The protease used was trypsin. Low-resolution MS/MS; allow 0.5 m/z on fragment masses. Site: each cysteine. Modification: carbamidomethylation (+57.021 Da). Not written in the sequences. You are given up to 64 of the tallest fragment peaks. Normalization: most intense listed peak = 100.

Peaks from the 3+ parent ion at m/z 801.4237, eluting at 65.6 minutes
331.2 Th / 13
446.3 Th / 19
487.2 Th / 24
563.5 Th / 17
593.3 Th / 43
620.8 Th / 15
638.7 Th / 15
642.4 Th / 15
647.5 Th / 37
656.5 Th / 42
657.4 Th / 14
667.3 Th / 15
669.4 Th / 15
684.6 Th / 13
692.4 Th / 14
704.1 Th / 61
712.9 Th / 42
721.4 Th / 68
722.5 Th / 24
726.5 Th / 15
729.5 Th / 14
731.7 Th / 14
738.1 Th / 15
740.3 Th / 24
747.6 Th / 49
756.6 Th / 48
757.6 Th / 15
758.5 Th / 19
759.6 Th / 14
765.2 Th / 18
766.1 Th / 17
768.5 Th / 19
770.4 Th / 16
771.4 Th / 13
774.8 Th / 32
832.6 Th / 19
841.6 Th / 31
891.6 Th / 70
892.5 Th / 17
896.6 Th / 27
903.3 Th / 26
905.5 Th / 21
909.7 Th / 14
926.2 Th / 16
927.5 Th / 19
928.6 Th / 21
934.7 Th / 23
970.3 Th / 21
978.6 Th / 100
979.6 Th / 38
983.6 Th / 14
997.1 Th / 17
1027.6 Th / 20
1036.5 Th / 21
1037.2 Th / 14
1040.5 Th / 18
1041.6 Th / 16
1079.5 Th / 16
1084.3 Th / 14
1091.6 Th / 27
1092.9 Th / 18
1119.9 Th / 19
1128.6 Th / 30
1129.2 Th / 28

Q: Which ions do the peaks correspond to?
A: y_3 at 331.2; y_4 at 446.3; y_5 at 593.3; y_6 at 721.4; y_8 at 905.5; y_15++ at 774.8; b_7 at 758.5; b_9 at 983.6; b_12++ at 620.8; b_17++ at 841.6; b_20++ at 1036.5; b_22++ at 1128.6; y_6 isotope at 722.5

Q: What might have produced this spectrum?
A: ANDLDKTPQISGGISIAQFDLAK
Confidence: confident, 99%